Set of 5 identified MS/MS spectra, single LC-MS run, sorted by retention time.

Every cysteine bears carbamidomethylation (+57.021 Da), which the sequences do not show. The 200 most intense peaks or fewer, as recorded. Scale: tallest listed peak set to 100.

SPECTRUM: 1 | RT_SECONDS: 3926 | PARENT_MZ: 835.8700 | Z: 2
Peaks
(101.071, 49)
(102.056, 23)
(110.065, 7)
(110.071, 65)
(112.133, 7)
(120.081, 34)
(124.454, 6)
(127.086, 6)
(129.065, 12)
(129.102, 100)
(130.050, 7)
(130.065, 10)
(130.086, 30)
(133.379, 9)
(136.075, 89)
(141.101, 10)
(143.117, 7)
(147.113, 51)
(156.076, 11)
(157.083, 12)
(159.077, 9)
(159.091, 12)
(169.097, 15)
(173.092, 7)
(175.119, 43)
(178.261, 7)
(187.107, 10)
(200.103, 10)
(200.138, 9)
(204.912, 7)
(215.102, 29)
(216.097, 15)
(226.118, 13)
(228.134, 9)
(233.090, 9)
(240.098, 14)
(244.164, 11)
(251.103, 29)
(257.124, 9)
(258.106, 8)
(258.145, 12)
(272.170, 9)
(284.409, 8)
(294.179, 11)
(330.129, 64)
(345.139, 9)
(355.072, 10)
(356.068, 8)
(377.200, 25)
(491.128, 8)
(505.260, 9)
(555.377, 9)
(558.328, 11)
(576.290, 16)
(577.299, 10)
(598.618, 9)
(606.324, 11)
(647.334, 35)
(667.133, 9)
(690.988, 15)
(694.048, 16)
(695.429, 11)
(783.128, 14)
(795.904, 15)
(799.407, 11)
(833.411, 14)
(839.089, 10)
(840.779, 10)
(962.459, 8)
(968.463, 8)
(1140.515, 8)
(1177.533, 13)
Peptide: VDDYSQEWAAQTEK isolated at M+1, 90%
Mods: none | Share of listed intensity explained: 49% | Taxon: Homo sapiens | Neutral mass: 1669.725 Da (M+1 peak) | Stretches of unproven order: V1-D2, S5-Q6, T12-E13
Peak identities:
y1 147.113
y3 377.200
y4 505.260
y5 576.290
y6 647.334
y7 833.411
y8 962.459
y10 1177.533
b2 215.102
b3 330.129
y1-H2O 129.102
y1-NH3 130.086
y2-H2O 258.145
a2 187.107
SQE internal 345.139
immonium Q 101.071
immonium E 102.056
immonium Y 136.075
immonium W 159.091
y5 iso1 577.299

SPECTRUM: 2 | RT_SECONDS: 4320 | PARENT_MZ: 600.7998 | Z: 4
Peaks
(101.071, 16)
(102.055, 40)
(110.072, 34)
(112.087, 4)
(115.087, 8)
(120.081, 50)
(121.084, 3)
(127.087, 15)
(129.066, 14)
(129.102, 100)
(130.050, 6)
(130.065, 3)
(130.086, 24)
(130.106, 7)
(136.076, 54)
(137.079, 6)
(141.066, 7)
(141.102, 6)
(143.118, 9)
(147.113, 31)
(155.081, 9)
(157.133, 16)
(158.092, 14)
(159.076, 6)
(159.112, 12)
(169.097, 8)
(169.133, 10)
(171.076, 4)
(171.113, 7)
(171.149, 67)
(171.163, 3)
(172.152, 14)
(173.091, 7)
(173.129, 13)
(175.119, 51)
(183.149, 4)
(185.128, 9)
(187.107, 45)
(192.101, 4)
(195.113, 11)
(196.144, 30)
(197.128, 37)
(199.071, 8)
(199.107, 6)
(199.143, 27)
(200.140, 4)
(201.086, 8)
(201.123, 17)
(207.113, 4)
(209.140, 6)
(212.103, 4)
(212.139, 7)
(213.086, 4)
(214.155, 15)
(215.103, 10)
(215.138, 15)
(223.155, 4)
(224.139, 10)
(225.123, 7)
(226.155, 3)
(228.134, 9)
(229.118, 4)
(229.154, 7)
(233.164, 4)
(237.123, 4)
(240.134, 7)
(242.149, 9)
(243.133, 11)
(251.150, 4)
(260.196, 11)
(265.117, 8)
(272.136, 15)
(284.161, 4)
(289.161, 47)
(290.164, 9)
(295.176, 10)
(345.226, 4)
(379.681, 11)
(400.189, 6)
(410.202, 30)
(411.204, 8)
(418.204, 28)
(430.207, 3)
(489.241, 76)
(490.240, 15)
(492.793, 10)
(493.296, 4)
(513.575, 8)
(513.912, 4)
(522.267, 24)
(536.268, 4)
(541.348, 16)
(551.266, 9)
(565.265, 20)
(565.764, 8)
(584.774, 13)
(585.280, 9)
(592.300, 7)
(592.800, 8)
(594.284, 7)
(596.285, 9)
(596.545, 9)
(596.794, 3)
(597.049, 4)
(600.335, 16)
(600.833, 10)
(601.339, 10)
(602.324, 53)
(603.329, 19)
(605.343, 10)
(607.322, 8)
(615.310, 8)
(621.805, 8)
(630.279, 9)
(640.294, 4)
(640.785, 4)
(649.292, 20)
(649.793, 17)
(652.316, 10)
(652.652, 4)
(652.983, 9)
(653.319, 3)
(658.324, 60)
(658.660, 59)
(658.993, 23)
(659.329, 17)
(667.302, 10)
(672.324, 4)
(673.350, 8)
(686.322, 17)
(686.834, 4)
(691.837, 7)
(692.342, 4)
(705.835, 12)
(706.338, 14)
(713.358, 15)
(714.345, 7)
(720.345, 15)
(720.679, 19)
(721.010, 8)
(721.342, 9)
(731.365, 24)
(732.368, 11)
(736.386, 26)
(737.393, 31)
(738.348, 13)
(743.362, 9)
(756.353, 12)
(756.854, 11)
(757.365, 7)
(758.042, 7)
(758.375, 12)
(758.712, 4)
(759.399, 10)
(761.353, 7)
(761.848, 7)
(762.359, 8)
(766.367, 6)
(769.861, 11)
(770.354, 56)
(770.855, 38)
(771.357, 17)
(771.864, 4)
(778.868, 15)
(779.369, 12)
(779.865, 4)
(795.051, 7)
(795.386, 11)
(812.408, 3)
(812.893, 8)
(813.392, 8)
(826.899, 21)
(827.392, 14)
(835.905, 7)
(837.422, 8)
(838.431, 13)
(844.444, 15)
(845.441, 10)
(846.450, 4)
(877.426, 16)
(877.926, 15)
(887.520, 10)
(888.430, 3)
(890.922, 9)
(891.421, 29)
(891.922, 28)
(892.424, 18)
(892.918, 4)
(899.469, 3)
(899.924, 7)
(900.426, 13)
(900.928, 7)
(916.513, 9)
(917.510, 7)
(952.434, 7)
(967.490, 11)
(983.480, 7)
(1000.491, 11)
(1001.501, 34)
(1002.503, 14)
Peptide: QLADERSNRDELELELAENR, 99%
Mods: none | Share of listed intensity explained: 41% | Taxon: Homo sapiens | Neutral mass: 2399.170 Da | Stretches of unproven order: A3-D4, S7-L12
Peak identities:
y1 175.119
y2 289.161
y3 418.204
y4 489.241
y6 731.365
y7 844.444
y15^3 615.310
y16^3 658.324
y18^3 720.345
y19^3 758.042
b2 242.149
b6 713.358
b12^2 714.345
b13^2 778.868
b15^2 899.924
y1-NH3 158.092
y2-NH3 272.136
y3-H2O 400.189
y14-NH3^2 835.905
b2-H2O 224.139
b2-NH3 225.123
b3-H2O 295.176
b4-H2O 410.202
b10-NH3^2 584.774
b11-NH3^2 649.292
b12-NH3^2 705.835
b13-H2O^2 769.861
b13-NH3^2 770.354
b14-NH3^2 826.899
b15-H2O^2 890.922
b15-NH3^2 891.421
b17-NH3^2 983.480
a1 101.071
a2 214.155
precursor-H2O^4 596.285
precursor-NH3^4 596.545
immonium E 102.055
immonium R-NH3 112.087
y2 iso1 290.164
b4-H2O iso1 411.204
y4 iso1 490.240
b10-NH3^2 iso1 585.280
precursor-NH3^4 iso1 596.794
precursor-NH3^4 iso2 597.049
b11-NH3^2 iso1 649.793
y16^3 iso1 658.660
y16^3 iso2 658.993
y16^3 iso3 659.329
b12-NH3^2 iso1 706.338
y18^3 iso1 720.679
y18^3 iso2 721.010
y18^3 iso3 721.342
y6 iso1 732.368
y19^3 iso1 758.375
y19^3 iso2 758.712
b13-NH3^2 iso1 770.855
b13-NH3^2 iso2 771.357
b13-NH3^2 iso3 771.864
b13^2 iso1 779.369
b13^2 iso2 779.865
y7 iso1 845.441
y7 iso2 846.450
b15-NH3^2 iso1 891.922
b15-NH3^2 iso2 892.424
b15^2 iso1 900.426
b15^2 iso2 900.928

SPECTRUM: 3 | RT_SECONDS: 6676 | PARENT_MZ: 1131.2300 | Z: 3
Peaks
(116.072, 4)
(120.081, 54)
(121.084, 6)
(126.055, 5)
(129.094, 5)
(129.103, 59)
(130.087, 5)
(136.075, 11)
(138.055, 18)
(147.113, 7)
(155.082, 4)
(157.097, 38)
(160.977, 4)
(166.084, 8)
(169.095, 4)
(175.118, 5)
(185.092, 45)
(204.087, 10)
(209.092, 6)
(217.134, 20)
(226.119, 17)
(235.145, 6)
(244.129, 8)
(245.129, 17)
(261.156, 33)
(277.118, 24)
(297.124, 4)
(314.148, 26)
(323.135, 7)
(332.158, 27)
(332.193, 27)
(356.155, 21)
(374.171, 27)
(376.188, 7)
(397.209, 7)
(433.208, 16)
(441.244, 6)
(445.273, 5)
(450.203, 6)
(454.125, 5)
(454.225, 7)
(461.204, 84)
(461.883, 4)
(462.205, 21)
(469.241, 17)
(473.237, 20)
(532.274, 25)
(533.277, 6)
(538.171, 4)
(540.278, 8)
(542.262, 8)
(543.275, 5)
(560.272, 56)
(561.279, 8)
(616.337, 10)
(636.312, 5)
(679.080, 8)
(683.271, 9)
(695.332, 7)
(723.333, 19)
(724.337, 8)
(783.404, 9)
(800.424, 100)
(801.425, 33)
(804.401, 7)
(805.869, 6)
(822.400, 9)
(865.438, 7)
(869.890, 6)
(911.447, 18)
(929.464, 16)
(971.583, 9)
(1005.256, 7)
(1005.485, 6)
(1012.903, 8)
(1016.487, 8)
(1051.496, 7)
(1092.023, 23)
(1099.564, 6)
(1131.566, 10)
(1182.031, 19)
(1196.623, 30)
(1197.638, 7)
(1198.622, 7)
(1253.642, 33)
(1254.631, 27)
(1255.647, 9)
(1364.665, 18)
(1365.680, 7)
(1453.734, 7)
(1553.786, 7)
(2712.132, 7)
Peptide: SPFEVYVDKSQGDASKVTAQGPGLEPSGNIANK isolated at M+1, 85%
Mods: none | Share of listed intensity explained: 76% | Taxon: Homo sapiens | Neutral mass: 3390.668 Da (M+1 peak) | Stretches of unproven order: S1-P2, D8-S15, K16-V17, T18-A19, G23-L24, P26-S27, G28-N29
Peak identities:
y1 147.113
y2 261.156
y3 332.193
y4 445.273
y6 616.337
y8 800.424
y9 929.464
y11 1099.564
y12 1196.623
y13 1253.642
y16 1553.786
b2 185.092
b3 332.158
b4 461.204
b5 560.272
b6 723.333
b7 822.400
b15^2 805.869
b19^2 1005.485
y1-H2O 129.103
y1-NH3 130.087
y2-NH3 244.129
y8-NH3 783.404
y9-H2O 911.447
y14-NH3 1364.665
b3-H2O 314.148
b5-H2O 542.262
b7-H2O 804.401
a2 157.097
a4 433.208
a5 532.274
GP internal 155.082
PF-CO internal 217.134
PF internal 245.129
FE internal 277.118
PSGN internal 356.155
PFE internal 374.171
FEV internal 376.188
PGLE internal 397.209
PSGNI internal 469.241
PFEV internal 473.237
PSGNIA internal 540.278
immonium F 120.081
immonium Y 136.075
immonium F iso1 121.084
b4 iso1 462.205
a5 iso1 533.277
b5 iso1 561.279
b6 iso1 724.337
y8 iso1 801.425
y14-NH3 iso1 1365.680

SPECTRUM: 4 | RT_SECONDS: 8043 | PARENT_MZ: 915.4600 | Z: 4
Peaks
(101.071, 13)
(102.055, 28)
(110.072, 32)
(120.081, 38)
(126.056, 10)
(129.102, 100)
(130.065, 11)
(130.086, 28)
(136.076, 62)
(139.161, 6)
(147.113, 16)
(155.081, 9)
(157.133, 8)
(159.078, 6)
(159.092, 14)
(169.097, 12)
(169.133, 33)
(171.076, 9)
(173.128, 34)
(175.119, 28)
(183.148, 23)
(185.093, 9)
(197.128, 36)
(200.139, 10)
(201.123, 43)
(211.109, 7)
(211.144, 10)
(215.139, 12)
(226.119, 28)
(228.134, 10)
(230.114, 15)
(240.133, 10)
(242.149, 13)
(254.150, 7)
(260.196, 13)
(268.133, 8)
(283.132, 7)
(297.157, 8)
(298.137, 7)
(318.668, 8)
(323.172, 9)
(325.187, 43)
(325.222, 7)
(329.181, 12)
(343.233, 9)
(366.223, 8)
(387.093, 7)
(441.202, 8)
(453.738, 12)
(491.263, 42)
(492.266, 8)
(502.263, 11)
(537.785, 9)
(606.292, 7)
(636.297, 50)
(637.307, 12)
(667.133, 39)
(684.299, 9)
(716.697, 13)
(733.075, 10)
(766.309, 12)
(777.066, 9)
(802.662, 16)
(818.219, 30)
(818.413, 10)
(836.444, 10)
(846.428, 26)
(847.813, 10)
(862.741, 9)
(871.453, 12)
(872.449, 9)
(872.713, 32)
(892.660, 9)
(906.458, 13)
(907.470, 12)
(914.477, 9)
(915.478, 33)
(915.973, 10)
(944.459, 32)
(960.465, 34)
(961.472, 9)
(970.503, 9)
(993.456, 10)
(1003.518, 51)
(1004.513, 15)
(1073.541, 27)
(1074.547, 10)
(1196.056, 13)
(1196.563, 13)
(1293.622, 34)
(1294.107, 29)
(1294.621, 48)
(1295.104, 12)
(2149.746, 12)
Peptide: KNTEYPLNLPVEDIQKRPDQTWVQCDACLK, 90%
Mods: only the fixed ones | Share of listed intensity explained: 38% | Taxon: Homo sapiens | Neutral mass: 3657.811 Da | Stretches of unproven order: K1-Y5, P6-L7, P10-W22, V23-Q24, A27-C28
Peak identities:
y1 147.113
y2 260.196
y4 491.263
y5 606.292
y6 766.309
y8 993.456
y21^2 1293.622
y21^3 862.741
b5 636.297
b7 846.428
b8 960.465
b9 1073.541
y1-H2O 129.102
y1-NH3 130.086
y15-NH3^2 944.459
b2-NH3 226.119
PLN internal 325.187
immonium Q 101.071
immonium E 102.055
immonium Y 136.076
immonium W 159.092
y4 iso1 492.266
b8 iso1 961.472
b9 iso1 1074.547

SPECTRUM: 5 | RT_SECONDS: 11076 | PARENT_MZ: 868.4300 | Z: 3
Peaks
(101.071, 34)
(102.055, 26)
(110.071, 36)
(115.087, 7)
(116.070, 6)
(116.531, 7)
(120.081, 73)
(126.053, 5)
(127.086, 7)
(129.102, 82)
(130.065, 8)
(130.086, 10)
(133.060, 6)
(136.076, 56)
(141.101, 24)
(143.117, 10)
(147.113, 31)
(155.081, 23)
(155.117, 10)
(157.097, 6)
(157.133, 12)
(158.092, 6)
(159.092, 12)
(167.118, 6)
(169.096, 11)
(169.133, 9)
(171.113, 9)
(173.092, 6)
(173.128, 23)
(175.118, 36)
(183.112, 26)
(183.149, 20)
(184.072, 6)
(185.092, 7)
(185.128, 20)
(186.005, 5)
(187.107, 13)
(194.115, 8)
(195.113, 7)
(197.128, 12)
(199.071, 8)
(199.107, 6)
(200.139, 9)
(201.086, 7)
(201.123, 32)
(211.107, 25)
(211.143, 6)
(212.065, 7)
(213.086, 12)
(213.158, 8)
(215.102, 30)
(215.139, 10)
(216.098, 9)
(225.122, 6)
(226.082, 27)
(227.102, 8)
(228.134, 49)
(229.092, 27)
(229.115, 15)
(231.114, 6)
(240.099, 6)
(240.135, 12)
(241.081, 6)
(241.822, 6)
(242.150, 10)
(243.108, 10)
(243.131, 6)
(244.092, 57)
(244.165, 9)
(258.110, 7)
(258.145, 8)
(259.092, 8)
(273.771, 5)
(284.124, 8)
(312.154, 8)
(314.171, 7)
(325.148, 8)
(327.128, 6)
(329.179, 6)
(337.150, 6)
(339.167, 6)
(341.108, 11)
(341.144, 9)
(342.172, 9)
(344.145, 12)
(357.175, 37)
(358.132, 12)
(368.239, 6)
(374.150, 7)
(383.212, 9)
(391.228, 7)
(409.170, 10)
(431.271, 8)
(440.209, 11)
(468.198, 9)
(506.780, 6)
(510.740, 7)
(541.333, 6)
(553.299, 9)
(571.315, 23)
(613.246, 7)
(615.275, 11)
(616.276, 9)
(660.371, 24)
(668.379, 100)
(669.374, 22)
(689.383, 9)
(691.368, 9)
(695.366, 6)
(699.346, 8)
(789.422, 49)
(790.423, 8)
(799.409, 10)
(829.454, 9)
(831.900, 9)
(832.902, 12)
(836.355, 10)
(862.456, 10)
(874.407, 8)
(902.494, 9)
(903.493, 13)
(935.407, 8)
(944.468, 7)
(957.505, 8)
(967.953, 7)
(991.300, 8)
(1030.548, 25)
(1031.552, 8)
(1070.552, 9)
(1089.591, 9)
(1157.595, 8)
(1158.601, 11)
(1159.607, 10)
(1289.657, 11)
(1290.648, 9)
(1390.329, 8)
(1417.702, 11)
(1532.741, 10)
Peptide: INNEIDQLMNQMQQIETQQRK isolated at M+1, 90%
Mods: none | Share of listed intensity explained: 25% | Taxon: Homo sapiens | Neutral mass: 2602.268 Da (M+1 peak) | Stretches of unproven order: I1-N2, E4-L8, M9-N10, T17-Q18, Q19-R20
Peak identities:
y1 147.113
y3 431.271
y5 660.371
y6 789.422
y7 902.494
y8 1030.548
y9 1158.601
y10 1289.657
y11 1417.702
y13^2 831.900
b2 228.134
b3 342.172
y1-H2O 129.102
y1-NH3 130.086
y8-H2O^2 506.780
b2-NH3 211.107
b3-NH3 325.148
a2 200.139
immonium Q 101.071
immonium E 102.055
y6 iso1 790.423
y7 iso1 903.493
y8 iso1 1031.552
y9 iso1 1159.607

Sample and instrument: The sample was sourced from Homo sapiens. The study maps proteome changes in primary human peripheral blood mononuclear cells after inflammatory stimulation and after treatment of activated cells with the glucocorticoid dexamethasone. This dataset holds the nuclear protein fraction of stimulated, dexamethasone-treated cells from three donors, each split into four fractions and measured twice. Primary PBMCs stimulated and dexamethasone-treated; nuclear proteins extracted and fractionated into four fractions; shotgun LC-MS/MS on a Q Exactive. enzyme=trypsin. The fragments were produced by HCD.